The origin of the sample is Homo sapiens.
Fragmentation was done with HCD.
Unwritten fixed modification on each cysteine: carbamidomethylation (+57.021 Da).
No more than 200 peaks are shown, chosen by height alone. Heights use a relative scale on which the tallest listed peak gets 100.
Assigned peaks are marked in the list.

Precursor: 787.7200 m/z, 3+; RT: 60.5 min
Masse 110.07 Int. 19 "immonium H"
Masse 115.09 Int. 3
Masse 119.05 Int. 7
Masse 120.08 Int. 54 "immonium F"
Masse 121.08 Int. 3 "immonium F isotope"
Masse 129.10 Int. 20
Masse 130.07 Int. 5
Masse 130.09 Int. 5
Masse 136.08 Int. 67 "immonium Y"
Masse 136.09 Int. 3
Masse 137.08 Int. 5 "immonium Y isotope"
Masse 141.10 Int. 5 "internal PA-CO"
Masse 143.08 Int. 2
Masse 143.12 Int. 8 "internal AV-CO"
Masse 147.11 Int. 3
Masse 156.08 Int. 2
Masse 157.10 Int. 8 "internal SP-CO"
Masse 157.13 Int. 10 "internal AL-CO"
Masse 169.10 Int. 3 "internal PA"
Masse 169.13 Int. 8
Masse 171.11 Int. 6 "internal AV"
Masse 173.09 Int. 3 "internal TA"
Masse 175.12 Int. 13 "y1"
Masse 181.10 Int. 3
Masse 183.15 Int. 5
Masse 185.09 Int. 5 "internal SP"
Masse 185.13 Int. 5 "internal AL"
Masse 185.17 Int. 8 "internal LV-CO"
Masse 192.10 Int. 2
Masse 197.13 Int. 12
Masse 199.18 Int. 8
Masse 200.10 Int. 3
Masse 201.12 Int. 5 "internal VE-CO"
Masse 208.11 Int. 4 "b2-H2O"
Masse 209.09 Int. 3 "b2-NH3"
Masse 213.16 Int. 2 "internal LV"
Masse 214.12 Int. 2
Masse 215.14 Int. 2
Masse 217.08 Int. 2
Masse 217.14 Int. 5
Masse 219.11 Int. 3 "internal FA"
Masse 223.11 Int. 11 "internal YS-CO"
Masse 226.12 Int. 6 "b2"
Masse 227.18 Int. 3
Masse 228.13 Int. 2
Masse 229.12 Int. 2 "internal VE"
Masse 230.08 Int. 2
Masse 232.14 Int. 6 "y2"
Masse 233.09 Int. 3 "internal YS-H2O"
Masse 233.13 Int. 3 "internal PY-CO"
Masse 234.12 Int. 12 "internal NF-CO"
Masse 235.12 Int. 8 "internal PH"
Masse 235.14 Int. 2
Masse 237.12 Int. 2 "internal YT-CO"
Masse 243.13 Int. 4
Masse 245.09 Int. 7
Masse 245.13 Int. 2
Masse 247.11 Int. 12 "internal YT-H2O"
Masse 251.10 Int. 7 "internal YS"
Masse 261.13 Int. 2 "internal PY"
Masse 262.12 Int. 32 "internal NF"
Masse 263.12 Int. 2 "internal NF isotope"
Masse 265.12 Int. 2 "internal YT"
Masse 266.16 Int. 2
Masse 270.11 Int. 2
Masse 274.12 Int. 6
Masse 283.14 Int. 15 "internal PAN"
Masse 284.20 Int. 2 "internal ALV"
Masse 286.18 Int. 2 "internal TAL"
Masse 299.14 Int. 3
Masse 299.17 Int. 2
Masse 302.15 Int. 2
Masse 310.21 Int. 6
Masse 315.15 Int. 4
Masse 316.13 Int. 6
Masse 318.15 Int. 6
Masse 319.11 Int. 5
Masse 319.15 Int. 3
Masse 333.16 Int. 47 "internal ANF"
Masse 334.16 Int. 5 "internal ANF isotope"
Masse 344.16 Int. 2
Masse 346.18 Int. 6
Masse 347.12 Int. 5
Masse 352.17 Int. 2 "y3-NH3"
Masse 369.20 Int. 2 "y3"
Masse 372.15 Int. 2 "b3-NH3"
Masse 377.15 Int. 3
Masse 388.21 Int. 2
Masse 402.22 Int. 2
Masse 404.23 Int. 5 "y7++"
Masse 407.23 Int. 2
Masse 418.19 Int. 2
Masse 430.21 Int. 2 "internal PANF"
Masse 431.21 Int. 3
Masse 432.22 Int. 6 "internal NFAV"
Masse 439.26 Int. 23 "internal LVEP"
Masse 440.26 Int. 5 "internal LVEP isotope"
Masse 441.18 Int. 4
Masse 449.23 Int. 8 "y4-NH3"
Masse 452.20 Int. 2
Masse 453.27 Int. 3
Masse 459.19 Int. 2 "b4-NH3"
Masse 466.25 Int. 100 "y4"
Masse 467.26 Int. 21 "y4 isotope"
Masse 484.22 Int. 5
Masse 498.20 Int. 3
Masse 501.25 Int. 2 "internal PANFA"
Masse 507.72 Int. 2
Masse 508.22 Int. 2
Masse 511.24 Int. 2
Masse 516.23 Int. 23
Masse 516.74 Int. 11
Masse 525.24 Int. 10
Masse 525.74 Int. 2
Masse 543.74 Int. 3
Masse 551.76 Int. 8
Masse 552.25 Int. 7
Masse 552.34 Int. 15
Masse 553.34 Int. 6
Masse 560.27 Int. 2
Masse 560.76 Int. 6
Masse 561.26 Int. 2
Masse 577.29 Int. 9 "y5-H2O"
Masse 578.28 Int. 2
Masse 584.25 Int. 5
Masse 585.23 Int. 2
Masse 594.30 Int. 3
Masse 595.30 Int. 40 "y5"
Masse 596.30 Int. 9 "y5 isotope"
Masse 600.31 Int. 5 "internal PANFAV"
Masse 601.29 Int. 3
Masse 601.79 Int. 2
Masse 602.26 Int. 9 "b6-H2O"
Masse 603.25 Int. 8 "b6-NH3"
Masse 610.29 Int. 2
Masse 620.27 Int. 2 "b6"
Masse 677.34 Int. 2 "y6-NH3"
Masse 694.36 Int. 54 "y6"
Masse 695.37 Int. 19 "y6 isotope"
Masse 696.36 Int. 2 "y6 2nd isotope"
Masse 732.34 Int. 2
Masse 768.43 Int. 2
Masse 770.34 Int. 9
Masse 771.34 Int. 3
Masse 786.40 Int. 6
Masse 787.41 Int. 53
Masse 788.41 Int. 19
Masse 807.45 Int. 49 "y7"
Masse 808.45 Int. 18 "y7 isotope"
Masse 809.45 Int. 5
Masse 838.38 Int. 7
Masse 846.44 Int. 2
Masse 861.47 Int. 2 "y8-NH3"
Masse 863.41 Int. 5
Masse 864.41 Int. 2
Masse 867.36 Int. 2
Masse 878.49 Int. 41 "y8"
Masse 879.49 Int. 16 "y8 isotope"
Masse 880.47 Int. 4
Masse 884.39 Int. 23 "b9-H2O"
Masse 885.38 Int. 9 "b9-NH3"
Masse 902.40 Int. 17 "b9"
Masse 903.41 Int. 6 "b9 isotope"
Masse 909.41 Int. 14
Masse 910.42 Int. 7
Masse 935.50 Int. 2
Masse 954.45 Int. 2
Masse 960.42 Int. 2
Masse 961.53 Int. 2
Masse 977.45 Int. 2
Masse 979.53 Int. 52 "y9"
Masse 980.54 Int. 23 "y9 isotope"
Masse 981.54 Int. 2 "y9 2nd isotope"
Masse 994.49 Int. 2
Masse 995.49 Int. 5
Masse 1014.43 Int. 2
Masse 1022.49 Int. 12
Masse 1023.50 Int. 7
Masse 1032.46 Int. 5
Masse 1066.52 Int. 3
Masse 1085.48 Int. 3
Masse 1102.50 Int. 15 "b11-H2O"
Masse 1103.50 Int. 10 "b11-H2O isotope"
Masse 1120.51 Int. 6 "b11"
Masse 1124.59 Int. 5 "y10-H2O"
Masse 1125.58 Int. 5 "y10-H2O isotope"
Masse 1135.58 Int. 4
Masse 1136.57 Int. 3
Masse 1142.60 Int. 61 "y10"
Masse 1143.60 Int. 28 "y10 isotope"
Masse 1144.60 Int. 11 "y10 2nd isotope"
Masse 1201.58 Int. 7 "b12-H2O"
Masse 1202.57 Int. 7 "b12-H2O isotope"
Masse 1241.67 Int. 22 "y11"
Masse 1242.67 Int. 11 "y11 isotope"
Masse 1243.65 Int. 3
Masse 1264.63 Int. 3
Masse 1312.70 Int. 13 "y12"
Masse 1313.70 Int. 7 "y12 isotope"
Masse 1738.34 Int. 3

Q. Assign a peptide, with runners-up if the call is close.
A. QPYSGSPANFAVYTALVEPHGR, probability 90%

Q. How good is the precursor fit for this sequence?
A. The m/z calculates to 787.7256, so the error is -7.1 ppm.